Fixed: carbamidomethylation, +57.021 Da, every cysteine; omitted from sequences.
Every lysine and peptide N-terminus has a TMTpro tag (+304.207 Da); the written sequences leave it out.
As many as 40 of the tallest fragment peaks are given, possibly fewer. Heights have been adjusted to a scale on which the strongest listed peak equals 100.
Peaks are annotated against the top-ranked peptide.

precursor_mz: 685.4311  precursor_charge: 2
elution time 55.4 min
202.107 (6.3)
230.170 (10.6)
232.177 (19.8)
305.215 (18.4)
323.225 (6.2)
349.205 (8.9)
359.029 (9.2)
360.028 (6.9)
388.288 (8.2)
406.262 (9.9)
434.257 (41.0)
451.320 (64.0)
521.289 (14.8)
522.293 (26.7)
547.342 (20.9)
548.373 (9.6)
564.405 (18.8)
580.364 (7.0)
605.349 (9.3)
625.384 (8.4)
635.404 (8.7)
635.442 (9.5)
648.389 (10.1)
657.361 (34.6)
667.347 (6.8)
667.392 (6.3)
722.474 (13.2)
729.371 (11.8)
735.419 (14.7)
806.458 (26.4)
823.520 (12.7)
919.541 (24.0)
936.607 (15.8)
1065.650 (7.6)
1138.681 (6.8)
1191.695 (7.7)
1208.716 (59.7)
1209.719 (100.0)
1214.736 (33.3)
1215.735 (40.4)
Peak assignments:
451.320 y1 +K
564.405 y2 +I
635.442 y3 +A
722.474 y4 +S
823.520 y5 +T
936.607 y6 +I
434.257 b1 +E
547.342 b2 +I
648.389 b3 +T
735.419 b4 +S
806.458 b5 +A
919.541 b6 +I
406.262 a1
305.215 whole tag
Peptide matches:
1. EITSAIK (prob. 0.99)
Modified residues: only the fixed ones | Formula: C49[13C]14H110N10[15N]4O18 | Monoisotopic mass: 1368.8474 Da | Precursor mass error: +0.2 ppm | Matched intensity: 39% | Cleavages seen: 6 of 6 | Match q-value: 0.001 | Order taken from the database: none

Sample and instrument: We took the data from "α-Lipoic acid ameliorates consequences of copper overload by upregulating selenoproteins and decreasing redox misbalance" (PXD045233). Sample origin: Mus musculus. Cells lysed in RIPA buffer; proteins reduced, alkylated, TCA/acetone precipitated and digested; TMTpro labelling without fractionation; Orbitrap Fusion Lumos / Exploris 480 LC-MS/MS. The sample: strain: 3T3-L1; material: preadipocytes; method: TMTpro labelling, no fractionation. The protein sample was treated with trypsin for digestion. Fragmentation used: HCD.